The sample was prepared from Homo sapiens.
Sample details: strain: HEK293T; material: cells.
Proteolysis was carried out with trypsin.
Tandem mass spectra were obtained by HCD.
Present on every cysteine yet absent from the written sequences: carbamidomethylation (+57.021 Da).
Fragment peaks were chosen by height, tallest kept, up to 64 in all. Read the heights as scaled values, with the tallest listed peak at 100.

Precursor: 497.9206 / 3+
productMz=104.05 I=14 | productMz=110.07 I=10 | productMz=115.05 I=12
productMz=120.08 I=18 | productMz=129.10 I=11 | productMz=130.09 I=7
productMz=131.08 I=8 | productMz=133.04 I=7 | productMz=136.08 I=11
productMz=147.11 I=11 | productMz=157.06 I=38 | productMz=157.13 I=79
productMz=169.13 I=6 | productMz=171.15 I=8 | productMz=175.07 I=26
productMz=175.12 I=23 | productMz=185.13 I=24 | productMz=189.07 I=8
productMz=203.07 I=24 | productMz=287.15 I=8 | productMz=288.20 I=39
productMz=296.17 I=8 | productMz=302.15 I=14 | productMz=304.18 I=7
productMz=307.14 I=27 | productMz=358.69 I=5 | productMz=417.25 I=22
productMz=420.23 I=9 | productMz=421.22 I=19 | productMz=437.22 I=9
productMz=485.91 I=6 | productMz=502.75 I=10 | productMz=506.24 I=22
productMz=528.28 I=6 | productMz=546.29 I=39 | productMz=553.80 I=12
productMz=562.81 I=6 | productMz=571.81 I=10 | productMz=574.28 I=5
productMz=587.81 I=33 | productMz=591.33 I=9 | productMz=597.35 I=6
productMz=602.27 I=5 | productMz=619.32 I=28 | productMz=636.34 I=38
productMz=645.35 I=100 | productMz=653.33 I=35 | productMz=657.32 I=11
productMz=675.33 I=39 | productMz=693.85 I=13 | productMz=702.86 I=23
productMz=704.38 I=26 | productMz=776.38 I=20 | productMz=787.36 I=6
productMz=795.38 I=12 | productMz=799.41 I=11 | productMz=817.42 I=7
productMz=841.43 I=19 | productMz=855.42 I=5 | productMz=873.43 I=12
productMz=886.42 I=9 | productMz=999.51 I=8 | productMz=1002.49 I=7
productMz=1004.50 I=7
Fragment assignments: [(175.12, "y1"), (288.20, "y2"), (417.25, "y3"), (546.29, "y4"), (675.33, "y5"), (776.38, "y6"), (873.43, "y7"), (437.22, "y7^2"), (571.81, "y9^2"), (645.35, "y10^2"), (702.86, "y11^2"), (203.07, "b2"), (506.24, "b4"), (619.32, "b5"), (358.69, "b6^2"), (817.42, "b7"), (528.28, "y4-H2O"), (657.32, "y5-H2O"), (855.42, "y7-H2O"), (562.81, "y9-H2O^2"), (636.34, "y10-H2O^2"), (693.85, "y11-H2O^2"), (799.41, "b7-H2O"), (175.07, "a2"), (591.33, "a5"), (304.18, "FR internal"), (120.08, "imm(F)")]
ID: SDFRLPTEEEIR
Conf.: 99%
Modifications: none; Matched intensity: 51%; Bonds covered: 11 of 11; Observed mass: 1490.740 Da; Stretches of unproven order: none